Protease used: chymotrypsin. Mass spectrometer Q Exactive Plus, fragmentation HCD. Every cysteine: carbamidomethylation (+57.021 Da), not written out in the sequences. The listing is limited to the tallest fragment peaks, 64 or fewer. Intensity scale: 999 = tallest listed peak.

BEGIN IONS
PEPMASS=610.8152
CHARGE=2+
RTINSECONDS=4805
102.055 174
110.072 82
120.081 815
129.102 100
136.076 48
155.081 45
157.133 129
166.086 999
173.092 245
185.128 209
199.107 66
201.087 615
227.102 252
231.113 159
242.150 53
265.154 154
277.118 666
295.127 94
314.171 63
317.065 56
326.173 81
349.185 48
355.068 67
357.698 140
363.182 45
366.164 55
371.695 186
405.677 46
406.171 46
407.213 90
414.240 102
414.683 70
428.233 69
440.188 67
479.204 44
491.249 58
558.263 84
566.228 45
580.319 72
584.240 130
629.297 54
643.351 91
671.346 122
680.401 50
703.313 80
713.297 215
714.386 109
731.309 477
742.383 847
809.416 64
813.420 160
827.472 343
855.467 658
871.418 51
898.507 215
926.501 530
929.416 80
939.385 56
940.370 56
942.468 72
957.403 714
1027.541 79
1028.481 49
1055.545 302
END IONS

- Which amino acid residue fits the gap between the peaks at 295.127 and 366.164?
  Observed 71.037, residue mass 71.037, matched to alanine (A).

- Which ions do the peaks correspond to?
  - y1 +F, 166.086
- y2 +E, 295.127
- y3 +A, 366.164
- b5, 558.263
- b6 +L, 671.346
- b7 +A, 742.383
- b7^2, 371.695
- b8 +I, 855.467
- b8^2, 428.233
- b9 +A, 926.501
- b10 +E, 1055.545
- y2-18, 277.118
- b7-17^2, 363.182
- a6, 643.351
- a7, 714.386
- a8, 827.472
- a9, 898.507
- internal LA-28, 157.133
- internal AE-28, 173.092
- internal LA, 185.128
- internal AE, 201.087
- internal QL, 242.150
- internal IAE, 314.171
- immonium E, 102.055
- immonium F, 120.081

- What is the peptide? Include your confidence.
  1) GSREQLAIAEF [99%]

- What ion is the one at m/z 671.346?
  The peak at m/z 671.346 comes from b6, that is, the first 6 residues (GSREQL), charge 1+.

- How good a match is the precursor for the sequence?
  Referenced to the computed m/z of 610.8171, the error is -3.2 ppm.

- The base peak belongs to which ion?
  Identity of m/z 166.086: y1 - the last residue (F), charge 1+.